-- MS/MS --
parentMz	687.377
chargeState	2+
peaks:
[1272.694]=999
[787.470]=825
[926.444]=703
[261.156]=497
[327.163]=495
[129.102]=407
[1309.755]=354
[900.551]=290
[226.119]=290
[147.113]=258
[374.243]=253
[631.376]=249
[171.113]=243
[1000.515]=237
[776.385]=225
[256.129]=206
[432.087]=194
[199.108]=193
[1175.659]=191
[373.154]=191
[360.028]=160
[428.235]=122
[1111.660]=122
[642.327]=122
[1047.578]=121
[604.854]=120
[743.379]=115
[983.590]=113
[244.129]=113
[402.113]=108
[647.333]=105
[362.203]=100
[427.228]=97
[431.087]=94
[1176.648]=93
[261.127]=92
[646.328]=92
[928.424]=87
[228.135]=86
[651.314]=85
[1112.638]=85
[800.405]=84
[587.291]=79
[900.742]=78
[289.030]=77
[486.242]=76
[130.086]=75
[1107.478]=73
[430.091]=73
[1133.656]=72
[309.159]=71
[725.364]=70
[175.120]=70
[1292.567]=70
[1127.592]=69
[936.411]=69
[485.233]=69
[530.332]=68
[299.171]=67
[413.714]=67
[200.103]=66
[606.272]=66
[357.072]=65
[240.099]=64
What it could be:
* TPGAM[Oxidation]LGVTGVLNK (prob. 99%)
Monoisotopic mass: 1372.7384 Da | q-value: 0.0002 | Organism: Trichoplusia ni | Neutral mass: 1372.739 Da
Assigned peaks: 147.113 = y1; 261.156 = y2; 374.243 = y3; 530.332 = y5; 631.376 = y6; 787.470 = y8; 900.551 = y9; 1047.578 = y10; 1175.659 = y12; 1272.694 = y13; 199.108 = b2; 256.129 = b3; 327.163 = b4; 587.291 = b6; 743.379 = b8; 1000.515 = b11; 129.102 = y1-H2O; 130.086 = y1-NH3; 244.129 = y2-NH3; 983.590 = y10-CH4SO; 309.159 = b4-H2O; 725.364 = b8-H2O; 171.113 = a2; 228.135 = a3; 299.171 = a4; 226.119 = internal PGA; 261.127 = internal M[Oxidation]L; 373.154 = internal PGAM[Oxidation]; 486.242 = internal PGAM[Oxidation]L

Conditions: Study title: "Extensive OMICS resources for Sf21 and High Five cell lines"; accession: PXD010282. The study's record names Spodoptera frugiperda and Trichoplusia ni. Cleavage enzyme: trypsin. Charge deconvolution was applied to those fragments whose charge was readable.